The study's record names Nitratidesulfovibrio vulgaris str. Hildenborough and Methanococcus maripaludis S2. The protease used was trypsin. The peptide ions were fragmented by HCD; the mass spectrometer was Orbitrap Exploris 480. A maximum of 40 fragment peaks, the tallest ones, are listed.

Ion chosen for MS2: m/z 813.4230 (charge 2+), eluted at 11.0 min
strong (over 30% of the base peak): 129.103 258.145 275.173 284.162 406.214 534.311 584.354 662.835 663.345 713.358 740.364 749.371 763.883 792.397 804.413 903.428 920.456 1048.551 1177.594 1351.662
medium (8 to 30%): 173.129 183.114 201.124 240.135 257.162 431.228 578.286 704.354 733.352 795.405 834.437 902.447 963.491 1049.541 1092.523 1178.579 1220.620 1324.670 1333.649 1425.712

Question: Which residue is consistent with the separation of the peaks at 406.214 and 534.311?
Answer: The peaks are 128.097 apart, matching lysine (K) with residue mass 128.095.

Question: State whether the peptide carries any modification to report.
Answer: The answer is no.

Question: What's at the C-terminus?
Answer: Residue: lysine (K).

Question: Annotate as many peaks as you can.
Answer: {"275.173": "y2 +QK", "406.214": "y3 +M", "534.311": "y4 +K", "792.397": "y6 +EE", "920.456": "y7 +Q", "1048.551": "y8 +K", "1177.594": "y9 +E", "1324.670": "y10 +F", "662.835": "y10++", "1425.712": "y11 +T", "713.358": "y11++", "763.883": "y12++ +T", "201.124": "b2 +VT", "578.286": "b5 +TFE", "834.437": "b7 +KQ", "963.491": "b8 +E", "1092.523": "b9 +E", "1220.620": "b10 +K", "1351.662": "b11 +M", "740.364": "b12++ +Q", "129.103": "y1-H2O", "257.162": "y2-H2O", "258.145": "y2-NH3", "902.447": "y7-H2O", "903.428": "y7-NH3", "704.354": "y11-H2O++", "183.114": "b2-H2O", "284.162": "b3-H2O", "431.228": "b4-H2O", "1333.649": "b11-H2O", "173.129": "a2", "804.413": "precursor-H2O++"}

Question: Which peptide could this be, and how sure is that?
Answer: VTTFEKQEEKMQK, probability 99%

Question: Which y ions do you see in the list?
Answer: y2, y3, y4, y6, y7, y8, y9, y10, y11 and y12.